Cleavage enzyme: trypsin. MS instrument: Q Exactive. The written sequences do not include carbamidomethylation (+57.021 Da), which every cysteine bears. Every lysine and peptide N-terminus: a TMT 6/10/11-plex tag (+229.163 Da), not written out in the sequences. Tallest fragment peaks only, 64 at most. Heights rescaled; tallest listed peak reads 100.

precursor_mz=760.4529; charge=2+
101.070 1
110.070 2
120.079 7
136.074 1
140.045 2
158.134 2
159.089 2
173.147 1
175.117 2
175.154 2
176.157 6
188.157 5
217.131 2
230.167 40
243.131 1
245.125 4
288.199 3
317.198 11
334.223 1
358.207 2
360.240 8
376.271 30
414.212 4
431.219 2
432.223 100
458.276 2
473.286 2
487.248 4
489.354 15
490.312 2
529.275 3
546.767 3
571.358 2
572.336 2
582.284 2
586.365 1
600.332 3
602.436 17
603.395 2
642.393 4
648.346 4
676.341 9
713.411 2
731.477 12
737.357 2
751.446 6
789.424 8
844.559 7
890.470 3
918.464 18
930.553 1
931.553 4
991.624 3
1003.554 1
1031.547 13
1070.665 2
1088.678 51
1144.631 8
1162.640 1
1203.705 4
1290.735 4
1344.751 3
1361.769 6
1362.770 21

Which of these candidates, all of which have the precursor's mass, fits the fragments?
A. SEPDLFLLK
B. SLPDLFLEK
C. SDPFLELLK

C, SDPFLELLK.

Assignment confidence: 0.99
Assignments:
- 432.223: b2
- 1088.678: y7
- 230.167: cleaved tag
- 376.271: y1
- 918.464: b6
- 602.436: y3
- 489.354: y2
- 1031.547: b7
- 731.477: y4
- 317.198: b1
- 676.341: b4
- 789.424: b5
- 1144.631: b8
- 844.559: y5
- 120.079: imm F
- 751.446: parent-H2O^2
- 648.346: a4
- 414.212: b2-H2O
- 245.125: internal PF
- 487.248: internal PFLE
- 1203.705: y8
- 991.624: y6
- 600.332: internal PFLEL
- 890.470: a6
- 529.275: b3
- 358.207: internal PFL
- 217.131: internal PF-CO
- 713.411: internal PFLELL
- 1070.665: y7-H2O
- 243.131: internal LE
- 1003.554: a7